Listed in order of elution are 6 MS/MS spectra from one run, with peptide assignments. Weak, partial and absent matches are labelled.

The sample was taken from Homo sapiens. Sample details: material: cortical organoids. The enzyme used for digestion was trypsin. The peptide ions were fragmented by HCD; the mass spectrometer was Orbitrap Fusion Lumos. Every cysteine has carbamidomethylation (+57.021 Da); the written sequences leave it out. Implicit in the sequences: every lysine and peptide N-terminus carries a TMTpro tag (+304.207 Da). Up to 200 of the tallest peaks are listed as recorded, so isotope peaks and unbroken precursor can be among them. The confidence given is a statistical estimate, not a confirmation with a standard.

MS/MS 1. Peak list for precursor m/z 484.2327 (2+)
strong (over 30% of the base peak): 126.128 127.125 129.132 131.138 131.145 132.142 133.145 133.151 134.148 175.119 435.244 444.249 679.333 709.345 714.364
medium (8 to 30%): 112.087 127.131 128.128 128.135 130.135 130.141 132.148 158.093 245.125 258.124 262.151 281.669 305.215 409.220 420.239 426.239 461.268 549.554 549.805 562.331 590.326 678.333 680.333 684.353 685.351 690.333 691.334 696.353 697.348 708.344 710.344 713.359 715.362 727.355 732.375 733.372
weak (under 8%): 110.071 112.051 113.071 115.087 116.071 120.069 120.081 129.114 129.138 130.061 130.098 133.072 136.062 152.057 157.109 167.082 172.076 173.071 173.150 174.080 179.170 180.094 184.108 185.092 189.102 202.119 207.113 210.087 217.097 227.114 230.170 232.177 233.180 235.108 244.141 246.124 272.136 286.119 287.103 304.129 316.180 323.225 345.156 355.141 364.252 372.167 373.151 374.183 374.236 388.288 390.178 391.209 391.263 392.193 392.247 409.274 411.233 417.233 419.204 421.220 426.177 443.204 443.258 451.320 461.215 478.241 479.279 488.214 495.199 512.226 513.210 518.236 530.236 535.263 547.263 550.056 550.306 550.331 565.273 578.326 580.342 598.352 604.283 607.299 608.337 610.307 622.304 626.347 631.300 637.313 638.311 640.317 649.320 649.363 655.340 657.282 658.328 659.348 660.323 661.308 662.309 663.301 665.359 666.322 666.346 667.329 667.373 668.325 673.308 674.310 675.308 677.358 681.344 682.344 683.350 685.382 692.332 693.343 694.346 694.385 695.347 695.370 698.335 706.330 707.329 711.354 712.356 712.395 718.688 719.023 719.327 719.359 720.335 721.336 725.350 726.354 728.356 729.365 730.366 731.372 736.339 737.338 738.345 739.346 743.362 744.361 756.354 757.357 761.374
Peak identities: nothing assigned
Top hit: unknown

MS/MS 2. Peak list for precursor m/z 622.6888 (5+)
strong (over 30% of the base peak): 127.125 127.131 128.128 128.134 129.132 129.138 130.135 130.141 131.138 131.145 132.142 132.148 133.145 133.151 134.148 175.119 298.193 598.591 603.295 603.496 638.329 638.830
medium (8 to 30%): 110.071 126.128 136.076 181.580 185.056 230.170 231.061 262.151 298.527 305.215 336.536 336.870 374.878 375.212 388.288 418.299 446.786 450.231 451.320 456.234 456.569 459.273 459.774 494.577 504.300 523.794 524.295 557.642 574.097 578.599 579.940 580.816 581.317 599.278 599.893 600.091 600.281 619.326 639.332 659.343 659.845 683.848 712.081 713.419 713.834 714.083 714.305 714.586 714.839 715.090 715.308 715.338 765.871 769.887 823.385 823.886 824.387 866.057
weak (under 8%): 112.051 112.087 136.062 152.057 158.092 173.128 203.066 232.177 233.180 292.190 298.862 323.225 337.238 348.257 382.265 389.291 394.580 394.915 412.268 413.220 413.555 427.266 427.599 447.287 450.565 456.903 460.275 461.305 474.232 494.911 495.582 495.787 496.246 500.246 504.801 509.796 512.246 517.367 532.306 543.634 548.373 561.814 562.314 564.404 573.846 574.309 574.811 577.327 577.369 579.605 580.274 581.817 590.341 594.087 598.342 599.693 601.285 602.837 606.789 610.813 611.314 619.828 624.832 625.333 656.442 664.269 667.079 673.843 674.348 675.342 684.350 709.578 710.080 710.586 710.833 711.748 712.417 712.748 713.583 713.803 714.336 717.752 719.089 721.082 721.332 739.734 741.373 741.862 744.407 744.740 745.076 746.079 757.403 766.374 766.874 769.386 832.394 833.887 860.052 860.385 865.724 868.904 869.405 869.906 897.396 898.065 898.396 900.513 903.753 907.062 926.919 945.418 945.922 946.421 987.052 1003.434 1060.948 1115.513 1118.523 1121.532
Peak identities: nothing assigned
Top hit: no peptide assigned

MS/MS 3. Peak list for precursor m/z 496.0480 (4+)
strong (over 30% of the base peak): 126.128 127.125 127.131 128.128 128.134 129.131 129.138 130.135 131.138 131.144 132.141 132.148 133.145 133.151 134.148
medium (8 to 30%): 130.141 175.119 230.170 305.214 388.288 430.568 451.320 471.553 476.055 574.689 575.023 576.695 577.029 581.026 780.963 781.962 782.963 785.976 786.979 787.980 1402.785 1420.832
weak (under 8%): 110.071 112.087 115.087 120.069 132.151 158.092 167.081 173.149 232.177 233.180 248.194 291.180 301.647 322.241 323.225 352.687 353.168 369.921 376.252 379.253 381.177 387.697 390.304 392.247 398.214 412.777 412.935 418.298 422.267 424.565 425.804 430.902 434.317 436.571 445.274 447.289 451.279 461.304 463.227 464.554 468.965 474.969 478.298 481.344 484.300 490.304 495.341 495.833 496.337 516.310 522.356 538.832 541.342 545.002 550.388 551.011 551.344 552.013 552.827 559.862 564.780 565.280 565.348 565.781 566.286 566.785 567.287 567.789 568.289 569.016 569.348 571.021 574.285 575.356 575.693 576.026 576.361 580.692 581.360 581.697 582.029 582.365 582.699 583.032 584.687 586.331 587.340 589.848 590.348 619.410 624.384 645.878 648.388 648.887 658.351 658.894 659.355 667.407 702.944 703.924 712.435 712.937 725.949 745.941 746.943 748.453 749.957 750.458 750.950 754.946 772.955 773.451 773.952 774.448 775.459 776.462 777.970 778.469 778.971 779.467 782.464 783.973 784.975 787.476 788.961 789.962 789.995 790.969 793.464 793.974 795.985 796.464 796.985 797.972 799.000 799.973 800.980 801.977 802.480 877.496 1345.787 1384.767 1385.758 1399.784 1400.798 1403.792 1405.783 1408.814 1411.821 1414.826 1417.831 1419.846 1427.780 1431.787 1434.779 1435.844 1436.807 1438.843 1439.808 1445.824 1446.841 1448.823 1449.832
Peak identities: nothing assigned
Top hit: none found

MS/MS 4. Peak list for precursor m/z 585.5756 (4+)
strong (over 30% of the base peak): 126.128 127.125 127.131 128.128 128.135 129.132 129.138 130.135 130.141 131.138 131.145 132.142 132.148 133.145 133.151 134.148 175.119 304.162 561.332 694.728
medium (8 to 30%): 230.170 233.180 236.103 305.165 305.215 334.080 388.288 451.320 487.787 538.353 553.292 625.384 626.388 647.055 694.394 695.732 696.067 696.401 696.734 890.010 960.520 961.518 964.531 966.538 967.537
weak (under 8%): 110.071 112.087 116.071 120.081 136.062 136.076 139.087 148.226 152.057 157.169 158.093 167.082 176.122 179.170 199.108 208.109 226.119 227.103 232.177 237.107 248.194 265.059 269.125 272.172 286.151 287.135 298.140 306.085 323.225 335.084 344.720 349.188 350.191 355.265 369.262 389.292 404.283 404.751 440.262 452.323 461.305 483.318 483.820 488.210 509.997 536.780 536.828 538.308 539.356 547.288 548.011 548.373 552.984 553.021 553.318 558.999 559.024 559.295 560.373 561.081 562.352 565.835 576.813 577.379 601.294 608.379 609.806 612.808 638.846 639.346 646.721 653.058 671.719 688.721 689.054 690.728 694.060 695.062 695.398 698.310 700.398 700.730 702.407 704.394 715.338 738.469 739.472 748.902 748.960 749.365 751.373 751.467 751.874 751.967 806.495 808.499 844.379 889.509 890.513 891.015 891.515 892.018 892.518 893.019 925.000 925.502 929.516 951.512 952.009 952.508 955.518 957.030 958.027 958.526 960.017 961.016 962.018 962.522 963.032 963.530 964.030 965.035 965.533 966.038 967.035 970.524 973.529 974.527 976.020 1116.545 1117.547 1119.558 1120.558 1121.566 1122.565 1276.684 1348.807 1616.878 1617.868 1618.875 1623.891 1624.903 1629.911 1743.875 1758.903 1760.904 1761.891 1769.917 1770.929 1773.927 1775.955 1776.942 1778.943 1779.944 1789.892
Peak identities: nothing assigned
Top hit: no confident match

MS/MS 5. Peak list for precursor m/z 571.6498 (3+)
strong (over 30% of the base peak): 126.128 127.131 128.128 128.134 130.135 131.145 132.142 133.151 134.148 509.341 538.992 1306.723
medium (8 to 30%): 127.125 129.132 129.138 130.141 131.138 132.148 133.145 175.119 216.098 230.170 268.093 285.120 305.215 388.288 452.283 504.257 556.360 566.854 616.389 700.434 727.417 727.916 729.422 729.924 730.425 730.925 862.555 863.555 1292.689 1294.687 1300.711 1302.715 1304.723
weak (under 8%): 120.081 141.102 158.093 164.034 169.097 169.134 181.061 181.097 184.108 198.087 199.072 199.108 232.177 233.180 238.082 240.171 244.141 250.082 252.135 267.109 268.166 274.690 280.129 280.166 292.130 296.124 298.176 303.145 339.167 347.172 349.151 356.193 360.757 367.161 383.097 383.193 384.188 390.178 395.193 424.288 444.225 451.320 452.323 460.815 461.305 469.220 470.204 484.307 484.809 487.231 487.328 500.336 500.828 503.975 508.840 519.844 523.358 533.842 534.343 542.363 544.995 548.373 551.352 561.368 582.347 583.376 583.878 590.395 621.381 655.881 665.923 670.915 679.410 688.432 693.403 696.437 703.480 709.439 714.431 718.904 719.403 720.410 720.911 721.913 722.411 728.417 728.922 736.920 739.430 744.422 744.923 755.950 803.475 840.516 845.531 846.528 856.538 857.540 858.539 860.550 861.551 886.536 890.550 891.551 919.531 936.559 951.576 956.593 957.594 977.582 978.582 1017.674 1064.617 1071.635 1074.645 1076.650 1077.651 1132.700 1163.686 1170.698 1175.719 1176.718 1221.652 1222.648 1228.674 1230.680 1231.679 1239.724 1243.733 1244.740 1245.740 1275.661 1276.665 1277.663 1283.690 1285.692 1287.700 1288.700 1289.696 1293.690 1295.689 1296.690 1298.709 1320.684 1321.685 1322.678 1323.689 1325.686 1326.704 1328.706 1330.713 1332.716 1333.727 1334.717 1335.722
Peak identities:
mz,ion
120.08,immonium F
126.13,reporter
127.13,reporter
127.13,reporter
128.13,reporter
128.13,reporter
129.13,reporter
129.14,reporter
130.14,reporter
130.14,reporter
131.14,reporter
131.15,reporter
132.14,reporter
132.15,reporter
133.15,reporter
133.15,reporter
134.15,reporter
158.09,y1-NH3+
175.12,y1+
244.14,y2-H3PO4+
305.22,cleaved tag
424.29,a1+
452.28,b1+
504.26,y4-H3PO4+
523.36,a2+
538.99,p-H3PO4+++
551.35,b2+
556.36,b4++
582.35,y7-H3PO4++
679.41,b3+
936.56,y5-H3PO4+
1064.62,y6-H3PO4+
1163.69,y7-H3PO4+
Top hit: FVQKPYS[+79.9663]R
Confidence: toss-up
Alternatives: n/a

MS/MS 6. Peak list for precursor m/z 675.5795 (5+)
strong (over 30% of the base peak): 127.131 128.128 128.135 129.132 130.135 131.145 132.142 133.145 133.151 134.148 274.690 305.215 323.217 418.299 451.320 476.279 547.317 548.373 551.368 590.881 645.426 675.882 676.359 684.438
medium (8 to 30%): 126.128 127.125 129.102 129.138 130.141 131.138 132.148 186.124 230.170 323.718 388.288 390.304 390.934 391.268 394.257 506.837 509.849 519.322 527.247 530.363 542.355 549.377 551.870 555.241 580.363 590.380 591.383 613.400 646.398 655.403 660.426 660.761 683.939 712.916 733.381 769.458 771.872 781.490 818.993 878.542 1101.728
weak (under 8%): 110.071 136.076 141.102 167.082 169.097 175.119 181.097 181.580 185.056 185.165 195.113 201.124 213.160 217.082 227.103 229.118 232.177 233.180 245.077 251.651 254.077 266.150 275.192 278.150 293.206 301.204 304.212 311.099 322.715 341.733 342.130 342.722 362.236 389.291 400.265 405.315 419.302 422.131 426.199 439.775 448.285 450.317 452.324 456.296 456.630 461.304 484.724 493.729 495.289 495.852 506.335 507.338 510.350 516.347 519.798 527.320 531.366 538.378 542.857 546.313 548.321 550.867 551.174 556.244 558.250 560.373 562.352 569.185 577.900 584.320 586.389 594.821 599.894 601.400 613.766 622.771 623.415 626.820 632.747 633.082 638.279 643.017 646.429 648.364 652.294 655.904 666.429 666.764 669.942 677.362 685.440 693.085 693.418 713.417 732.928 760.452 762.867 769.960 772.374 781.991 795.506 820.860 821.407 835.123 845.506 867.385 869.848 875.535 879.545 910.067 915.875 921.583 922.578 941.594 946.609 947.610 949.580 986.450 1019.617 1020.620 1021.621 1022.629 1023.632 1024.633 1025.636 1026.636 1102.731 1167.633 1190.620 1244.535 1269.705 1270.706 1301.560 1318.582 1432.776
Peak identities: nothing assigned
Top hit: no peptide assigned